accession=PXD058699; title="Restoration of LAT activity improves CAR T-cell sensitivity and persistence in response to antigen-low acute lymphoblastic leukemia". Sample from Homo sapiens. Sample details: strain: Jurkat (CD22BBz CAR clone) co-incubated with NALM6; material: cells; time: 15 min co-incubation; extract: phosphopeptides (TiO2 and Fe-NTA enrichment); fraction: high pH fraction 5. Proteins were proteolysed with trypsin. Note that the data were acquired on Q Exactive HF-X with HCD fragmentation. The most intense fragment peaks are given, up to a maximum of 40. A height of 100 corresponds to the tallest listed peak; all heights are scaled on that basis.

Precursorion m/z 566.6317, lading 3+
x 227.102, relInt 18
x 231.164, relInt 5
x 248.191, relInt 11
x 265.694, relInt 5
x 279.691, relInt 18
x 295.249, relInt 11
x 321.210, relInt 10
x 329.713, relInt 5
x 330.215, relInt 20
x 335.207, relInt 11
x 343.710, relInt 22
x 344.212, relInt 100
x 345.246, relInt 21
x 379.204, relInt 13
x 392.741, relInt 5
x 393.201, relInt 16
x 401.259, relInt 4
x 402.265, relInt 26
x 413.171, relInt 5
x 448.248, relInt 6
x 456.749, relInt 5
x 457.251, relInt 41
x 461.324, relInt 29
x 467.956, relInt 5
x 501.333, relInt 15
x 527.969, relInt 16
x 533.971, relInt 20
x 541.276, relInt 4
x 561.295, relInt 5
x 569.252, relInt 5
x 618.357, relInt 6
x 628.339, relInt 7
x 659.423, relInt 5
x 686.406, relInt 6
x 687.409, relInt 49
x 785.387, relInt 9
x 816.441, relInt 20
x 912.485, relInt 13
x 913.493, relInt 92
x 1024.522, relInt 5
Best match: R(+6.02)K(+4.03)PS(+79.97)PEPEGEVGPPK(+4.03) [99%]
Chemical formula: C64[13C]6H107[2H]8N20O26P
Precursor error: +0.0 ppm
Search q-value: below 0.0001
Protein's organism: Homo sapiens
Peaks accounted for:
y2 +PK(+4.03) 248.191
y3 +P 345.246
y4 +G 402.265
y5 +V 501.333
y8 +EGE 816.441
y9 +P 913.493
y9++ 457.251
b2 +R(+6.02)K(+4.03) 295.249
b6 785.387
b6++ 393.201
y2-NH3 231.164
y9-H2O++ 448.248
y10-H2O 1024.522
y11-H2O++ 561.295
b4-H3PO4 461.324
b5-H3PO4++ 279.691
b6-H3PO4++ 344.212
b7-H3PO4++ 392.741
b12-H3PO4++ 628.339
prec-H3PO4+++ 533.971
PE internal 227.102